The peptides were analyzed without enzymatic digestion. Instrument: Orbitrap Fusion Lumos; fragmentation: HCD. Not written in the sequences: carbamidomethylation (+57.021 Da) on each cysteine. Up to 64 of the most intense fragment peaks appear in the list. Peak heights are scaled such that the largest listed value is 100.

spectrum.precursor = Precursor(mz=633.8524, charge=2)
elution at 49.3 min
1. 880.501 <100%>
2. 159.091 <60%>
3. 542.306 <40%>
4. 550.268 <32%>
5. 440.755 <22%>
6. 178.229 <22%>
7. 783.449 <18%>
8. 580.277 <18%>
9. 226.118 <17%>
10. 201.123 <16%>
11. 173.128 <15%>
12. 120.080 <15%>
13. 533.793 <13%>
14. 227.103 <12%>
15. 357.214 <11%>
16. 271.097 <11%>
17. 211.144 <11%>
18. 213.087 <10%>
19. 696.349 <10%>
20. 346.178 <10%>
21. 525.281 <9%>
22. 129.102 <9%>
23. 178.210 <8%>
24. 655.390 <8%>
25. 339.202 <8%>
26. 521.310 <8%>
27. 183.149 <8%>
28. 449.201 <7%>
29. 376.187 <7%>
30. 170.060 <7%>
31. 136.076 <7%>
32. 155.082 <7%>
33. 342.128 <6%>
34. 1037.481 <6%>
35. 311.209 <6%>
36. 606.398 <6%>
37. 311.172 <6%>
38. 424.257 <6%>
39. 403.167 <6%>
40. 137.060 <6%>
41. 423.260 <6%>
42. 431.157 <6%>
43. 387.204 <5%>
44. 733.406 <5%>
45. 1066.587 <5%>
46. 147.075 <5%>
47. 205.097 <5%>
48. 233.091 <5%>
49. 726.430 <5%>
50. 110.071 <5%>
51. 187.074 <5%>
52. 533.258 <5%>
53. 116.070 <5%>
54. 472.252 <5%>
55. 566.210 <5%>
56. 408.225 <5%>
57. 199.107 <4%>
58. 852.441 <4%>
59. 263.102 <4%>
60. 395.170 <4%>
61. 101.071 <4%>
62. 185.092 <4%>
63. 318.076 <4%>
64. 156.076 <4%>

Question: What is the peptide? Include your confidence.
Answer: TVWPGALPGGGVR 0.99

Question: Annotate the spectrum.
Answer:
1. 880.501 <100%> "y10"
2. 159.091 <60%> "Imm-W"
3. 542.306 <40%> "y6"
4. 550.268 <32%> "n/a"
5. 440.755 <22%> "y10++"
6. 178.229 <22%> "n/a"
7. 783.449 <18%> "y9"
8. 580.277 <18%> "n/a"
9. 226.118 <17%> "PGA internal"
10. 201.123 <16%> "b2"
11. 173.128 <15%> "a2"
12. 120.080 <15%> "n/a"
13. 533.793 <13%> "y11++"
14. 227.103 <12%> "n/a"
15. 357.214 <11%> "n/a"
16. 271.097 <11%> "n/a"
17. 211.144 <11%> "LP internal"
18. 213.087 <10%> "n/a"
19. 696.349 <10%> "n/a"
20. 346.178 <10%> "n/a"
21. 525.281 <9%> "y6-NH3"
22. 129.102 <9%> "n/a"
23. 178.210 <8%> "n/a"
24. 655.390 <8%> "y7"
25. 339.202 <8%> "PGAL internal"
26. 521.310 <8%> "n/a"
27. 183.149 <8%> "LP-CO internal"
28. 449.201 <7%> "n/a"
29. 376.187 <7%> "n/a"
30. 170.060 <7%> "n/a"
31. 136.076 <7%> "n/a"
32. 155.082 <7%> "PG internal"
33. 342.128 <6%> "n/a"
34. 1037.481 <6%> "n/a"
35. 311.209 <6%> "n/a"
36. 606.398 <6%> "n/a"
37. 311.172 <6%> "n/a"
38. 424.257 <6%> "n/a"
39. 403.167 <6%> "n/a"
40. 137.060 <6%> "n/a"
41. 423.260 <6%> "n/a"
42. 431.157 <6%> "n/a"
43. 387.204 <5%> "b3"
44. 733.406 <5%> "n/a"
45. 1066.587 <5%> "y11"
46. 147.075 <5%> "n/a"
47. 205.097 <5%> "n/a"
48. 233.091 <5%> "n/a"
49. 726.430 <5%> "y8"
50. 110.071 <5%> "n/a"
51. 187.074 <5%> "n/a"
52. 533.258 <5%> "n/a"
53. 116.070 <5%> "n/a"
54. 472.252 <5%> "n/a"
55. 566.210 <5%> "n/a"
56. 408.225 <5%> "n/a"
57. 199.107 <4%> "n/a"
58. 852.441 <4%> "n/a"
59. 263.102 <4%> "n/a"
60. 395.170 <4%> "n/a"
61. 101.071 <4%> "n/a"
62. 185.092 <4%> "n/a"
63. 318.076 <4%> "n/a"
64. 156.076 <4%> "n/a"

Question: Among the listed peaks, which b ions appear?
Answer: b2 and b3.

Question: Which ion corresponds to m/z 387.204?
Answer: m/z 387.204 is assigned as b3, that is, the first 3 residues (TVW), charge 1+.

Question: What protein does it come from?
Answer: Predicted protein (LOC123395625, F2CTV7, Hordeum vulgare), residues 36 to 48 (shared; other genes: 2).

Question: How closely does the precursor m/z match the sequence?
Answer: The calculated value is m/z 633.8513, and the resulting error is +1.7 ppm.